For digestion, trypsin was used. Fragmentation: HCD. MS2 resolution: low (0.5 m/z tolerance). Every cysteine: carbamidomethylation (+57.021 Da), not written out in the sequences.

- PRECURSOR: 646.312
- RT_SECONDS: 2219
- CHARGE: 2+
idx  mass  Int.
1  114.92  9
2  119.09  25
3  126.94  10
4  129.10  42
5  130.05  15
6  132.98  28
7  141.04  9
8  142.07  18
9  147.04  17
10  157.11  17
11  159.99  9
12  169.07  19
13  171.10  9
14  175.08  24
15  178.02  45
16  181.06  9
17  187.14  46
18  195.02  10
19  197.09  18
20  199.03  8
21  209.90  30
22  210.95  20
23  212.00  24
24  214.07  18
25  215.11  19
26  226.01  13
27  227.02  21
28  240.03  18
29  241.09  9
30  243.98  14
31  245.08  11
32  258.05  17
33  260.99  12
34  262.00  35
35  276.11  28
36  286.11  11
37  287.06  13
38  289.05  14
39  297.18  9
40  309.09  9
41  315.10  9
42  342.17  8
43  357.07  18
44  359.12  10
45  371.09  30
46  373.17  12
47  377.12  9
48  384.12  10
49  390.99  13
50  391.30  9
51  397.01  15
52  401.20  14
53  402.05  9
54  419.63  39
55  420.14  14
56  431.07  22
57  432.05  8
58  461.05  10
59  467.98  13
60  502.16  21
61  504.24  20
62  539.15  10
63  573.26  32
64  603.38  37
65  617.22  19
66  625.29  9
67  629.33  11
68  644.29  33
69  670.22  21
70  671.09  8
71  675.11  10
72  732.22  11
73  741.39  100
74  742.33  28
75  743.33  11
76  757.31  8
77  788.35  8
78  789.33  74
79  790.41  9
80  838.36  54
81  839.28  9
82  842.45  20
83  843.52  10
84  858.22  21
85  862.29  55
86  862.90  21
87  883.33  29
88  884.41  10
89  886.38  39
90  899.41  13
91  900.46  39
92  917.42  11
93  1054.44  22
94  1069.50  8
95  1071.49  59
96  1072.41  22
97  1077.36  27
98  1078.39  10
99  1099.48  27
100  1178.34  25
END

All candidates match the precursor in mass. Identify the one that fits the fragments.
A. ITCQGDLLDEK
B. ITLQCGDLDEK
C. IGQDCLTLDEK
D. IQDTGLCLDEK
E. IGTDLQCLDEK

It's A: ITCQGDLLDEK.

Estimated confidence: secure
Identified fragments:
147.04 y1
276.11 y2
390.99 y3
504.24 y4
617.22 y5
732.22 y6
789.33 y7
917.42 y8
1077.36 y9
1178.34 y10
215.11 b2
675.11 b6
788.35 b7
129.10 y1-H2O
258.05 y2-H2O
197.09 b2-H2O
357.07 b3-H2O
883.33 b8-H2O
187.14 a2
790.41 y7 M+1
884.41 b8-H2O M+1
1078.39 y9 M+1